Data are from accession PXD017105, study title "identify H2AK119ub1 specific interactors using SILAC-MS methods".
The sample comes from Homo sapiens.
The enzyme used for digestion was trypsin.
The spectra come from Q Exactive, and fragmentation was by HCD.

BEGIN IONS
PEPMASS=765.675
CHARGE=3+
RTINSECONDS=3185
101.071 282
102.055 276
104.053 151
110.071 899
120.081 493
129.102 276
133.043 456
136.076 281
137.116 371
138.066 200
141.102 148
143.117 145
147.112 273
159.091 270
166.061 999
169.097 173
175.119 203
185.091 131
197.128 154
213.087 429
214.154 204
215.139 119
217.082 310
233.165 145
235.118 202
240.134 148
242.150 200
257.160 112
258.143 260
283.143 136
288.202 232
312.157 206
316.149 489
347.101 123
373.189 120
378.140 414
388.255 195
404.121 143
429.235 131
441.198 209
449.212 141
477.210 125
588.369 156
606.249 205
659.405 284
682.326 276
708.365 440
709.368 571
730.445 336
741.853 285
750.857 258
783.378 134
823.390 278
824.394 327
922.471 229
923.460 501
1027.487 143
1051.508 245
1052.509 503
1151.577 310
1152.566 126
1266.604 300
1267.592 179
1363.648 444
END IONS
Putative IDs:
  TDVLC[+57.0215]ADEEEDC[+57.0215]QAASLLQK: 0.90
Mods: carbamidomethylation on C5 and carbamidomethylation on C12
Molecular formula: C92H151N25O39S2
Share of listed intensity explained: 22%
Bonds covered: 8 of 19
Measured neutral mass: 2294.003 Da
Stretches of unproven order: T1-D2, C5-Q13, S16-L17, L18-Q19
Peak labels:
ion	m/z
immonium Q	101.071
immonium E	102.055
y1-H2O	129.102
immonium C(cam)	133.043
y1	147.112
b2	217.082
y2-H2O	257.160
y2-NH3	258.143
b3	316.149
y3	388.255
b4	429.235
y5	588.369
y6	659.405
y7	730.445